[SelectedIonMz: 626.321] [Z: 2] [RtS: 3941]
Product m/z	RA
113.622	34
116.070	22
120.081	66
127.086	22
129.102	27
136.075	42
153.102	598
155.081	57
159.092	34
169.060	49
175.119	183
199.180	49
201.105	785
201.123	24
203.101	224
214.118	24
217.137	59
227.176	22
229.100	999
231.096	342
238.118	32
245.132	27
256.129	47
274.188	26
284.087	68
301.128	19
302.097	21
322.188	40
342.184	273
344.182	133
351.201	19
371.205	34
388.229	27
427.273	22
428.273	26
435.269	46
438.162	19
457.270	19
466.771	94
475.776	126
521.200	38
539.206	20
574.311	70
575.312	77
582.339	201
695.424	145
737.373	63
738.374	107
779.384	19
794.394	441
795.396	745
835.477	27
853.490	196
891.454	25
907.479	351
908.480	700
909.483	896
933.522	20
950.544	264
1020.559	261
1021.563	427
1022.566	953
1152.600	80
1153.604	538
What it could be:
* EGDPGTIFLFR, very likely, 90%
Chemical formula: C58H86N14O17; Calculated mass: 1250.6295 Da; Explained intensity: 14%; Bonds covered: 7 of 10; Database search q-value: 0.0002; Protein match: Required for meiotic nuclear division protein 1 homolog (Rmnd1, Q8CI78); Observed mass: 1250.627 Da
Fragment annotation: 120.08 [imm. F], 169.06 [b2-H2O], 175.12 [y1], 284.09 [b3-H2O], 302.10 [b3], 322.19 [y2], 435.27 [y3], 438.16 [b5-H2O], 466.77 [y8-H2O++], 475.78 [y8++], 539.21 [b6-H2O], 582.34 [y4], 695.42 [y5], 835.48 [y7-H2O], 853.49 [y7], 933.52 [y8-NH3], 950.54 [y8]
Probable co-eluting peptide: PMILGYWNVR, charge 2, m/z 624.83; its peaks: 229.10 [b2], 274.19 [y2], 342.18 [b3], 388.23 [y3], 574.31 [y4], 737.37 [y5], 794.39 [y6], 907.48 [y7], 1020.56 [y8]

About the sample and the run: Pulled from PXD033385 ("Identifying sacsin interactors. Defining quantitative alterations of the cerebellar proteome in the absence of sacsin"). Organisms in this study: Homo sapiens and Mus musculus. Digestion: trypsin. The technique used to fragment the peptides was HCD.